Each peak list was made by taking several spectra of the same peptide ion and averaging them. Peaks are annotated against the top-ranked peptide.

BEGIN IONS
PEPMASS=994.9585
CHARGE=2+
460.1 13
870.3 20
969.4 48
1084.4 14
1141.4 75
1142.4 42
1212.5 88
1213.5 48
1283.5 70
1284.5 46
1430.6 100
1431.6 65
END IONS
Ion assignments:
460.1 → b5
870.3 → y6
969.4 → y7
1084.4 → y8
1141.4 → y9
1142.4 → y9 isotope
1212.5 → y10
1213.5 → y10 isotope
1283.5 → y11
1284.5 → y11 isotope
1430.6 → y12
1431.6 → y12 isotope
Top candidate: TSVDGVFAAGDVQDHEWR (confidence 0.90)
Mods: none
Formula: C86H125N25O30
Share of listed intensity explained: 100%
Residues whose order the peaks leave open: T1-G5, Q13-R18

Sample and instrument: Biological source: Zea mays. Dissociation method: HCD. Fragment masses are of low resolution, good to about 0.5 m/z.